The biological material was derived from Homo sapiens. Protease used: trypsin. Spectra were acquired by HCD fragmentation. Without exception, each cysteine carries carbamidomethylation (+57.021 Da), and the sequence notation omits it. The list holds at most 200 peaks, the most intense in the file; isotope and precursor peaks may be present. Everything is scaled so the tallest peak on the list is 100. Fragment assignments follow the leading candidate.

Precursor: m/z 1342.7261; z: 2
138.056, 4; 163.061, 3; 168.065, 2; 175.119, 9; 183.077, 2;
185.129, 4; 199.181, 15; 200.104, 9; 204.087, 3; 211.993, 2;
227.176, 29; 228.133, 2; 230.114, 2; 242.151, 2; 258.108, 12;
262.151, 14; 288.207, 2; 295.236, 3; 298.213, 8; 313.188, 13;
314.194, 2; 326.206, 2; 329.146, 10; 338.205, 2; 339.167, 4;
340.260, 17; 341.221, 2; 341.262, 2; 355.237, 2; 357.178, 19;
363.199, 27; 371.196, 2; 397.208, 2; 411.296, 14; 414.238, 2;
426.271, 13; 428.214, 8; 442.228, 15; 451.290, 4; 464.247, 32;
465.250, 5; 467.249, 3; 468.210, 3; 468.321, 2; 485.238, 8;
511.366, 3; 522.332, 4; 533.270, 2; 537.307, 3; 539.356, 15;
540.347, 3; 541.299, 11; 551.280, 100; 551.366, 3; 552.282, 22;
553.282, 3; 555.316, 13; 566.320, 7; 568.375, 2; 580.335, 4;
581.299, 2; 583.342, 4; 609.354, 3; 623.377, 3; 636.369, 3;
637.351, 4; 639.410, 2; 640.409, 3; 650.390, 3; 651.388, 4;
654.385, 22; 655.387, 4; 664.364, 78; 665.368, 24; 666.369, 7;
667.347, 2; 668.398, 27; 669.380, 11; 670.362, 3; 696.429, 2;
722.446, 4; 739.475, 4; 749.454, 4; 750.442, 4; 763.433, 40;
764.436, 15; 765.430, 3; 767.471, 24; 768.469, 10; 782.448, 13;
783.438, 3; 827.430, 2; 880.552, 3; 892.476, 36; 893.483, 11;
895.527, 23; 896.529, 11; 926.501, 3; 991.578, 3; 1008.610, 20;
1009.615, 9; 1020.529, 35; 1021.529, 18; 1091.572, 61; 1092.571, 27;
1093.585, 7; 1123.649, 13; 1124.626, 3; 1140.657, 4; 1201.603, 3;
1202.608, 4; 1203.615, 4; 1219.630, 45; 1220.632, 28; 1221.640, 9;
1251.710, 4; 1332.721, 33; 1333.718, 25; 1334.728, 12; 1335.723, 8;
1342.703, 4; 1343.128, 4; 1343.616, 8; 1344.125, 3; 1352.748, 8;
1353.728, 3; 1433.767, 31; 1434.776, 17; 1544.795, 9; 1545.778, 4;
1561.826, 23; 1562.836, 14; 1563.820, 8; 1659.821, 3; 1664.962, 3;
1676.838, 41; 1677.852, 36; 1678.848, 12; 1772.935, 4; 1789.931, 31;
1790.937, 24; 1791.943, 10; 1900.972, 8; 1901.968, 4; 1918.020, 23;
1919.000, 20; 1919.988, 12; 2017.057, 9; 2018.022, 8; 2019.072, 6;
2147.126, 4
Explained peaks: 551.280 y5, 664.364 y6, 1091.572 y10, 1219.630 y11, 1676.838 y15, 763.433 y7, 892.476 y8, 1677.852 y15 M+1, 1020.529 y9, 1332.721 y12, 464.247 y4, 1789.931 y16, 1433.767 y13, 227.176 b2, 1220.632 y11 M+1, 363.199 y3, 668.398 b6, 1092.571 y10 M+1, 1333.718 y12 M+1, 1790.937 y16 M+1, 767.471 b7, 665.368 y6 M+1, 1561.826 y14, 895.527 b8, 552.282 y5 M+1, 1008.610 b9, 357.178 int(QEV), 1021.529 y9 M+1, 340.260 b3, 1434.776 y13 M+1, 539.356 b5, 199.181 a2, 442.228 int(LAQE), 764.436 y7 M+1, 262.151 y2, 411.296 b4, 1562.836 y14 M+1, 1123.649 b10, 313.188 int(LAQ), 426.271 int(LLAQ), 1678.848 y15 M+2, 258.108 int(QE), 1334.728 y12 M+2, 893.483 y8 M+1, 896.529 b8 M+1, 329.146 int(AQE), 1791.943 y16 M+2, 768.469 b7 M+1, 200.104 int(AQ), 175.119 y1, 1009.615 b9 M+1, 2017.057 y18, 1221.640 y11 M+2, 1544.795 y14-NH3, 298.213 int(LLA), 1900.972 y17-NH3, 428.214 int(AQEV), 1335.723 y12 M+3, 485.238 int(QEVQ), 1352.748 b12, 666.369 y6 M+2, 465.250 y4 M+1, 1901.968 y17-NH3 M+1, 522.332 b5-NH3, 339.167 int(QEV-H2O), 1202.608 y11-NH3, 739.475 a7, 750.442 b7-NH3, 1203.615 y11-NH3 M+1, 185.129 int(LA), 749.454 b7-H2O, 650.390 b6-H2O, 1659.821 y15-NH3, 553.282 y5 M+2, 991.578 b9-NH3, 341.262 b3 M+1, 314.194 int(LAQ) M+1, 533.270 y5-H2O, 230.114 int(QT), 228.133 int(VQ), 341.221 int(VQL), 414.238 int(TLQA), 242.151 int(QL)
Shortlist: {"LLLAQEVQLDQTLQAQEVLSTTSR": "99%"}
PTMs: none | Formula: C115H198N32O41 | Calculated mass: 2683.4392 Da | Mass error: -0.6 ppm | Matched intensity: 81% | Bond coverage: 22 of 23 | Source protein: Scavenger receptor class A member 3 (SCARA3, Q6AZY7) | Residues: 142-165 | Residues whose order the peaks leave open: none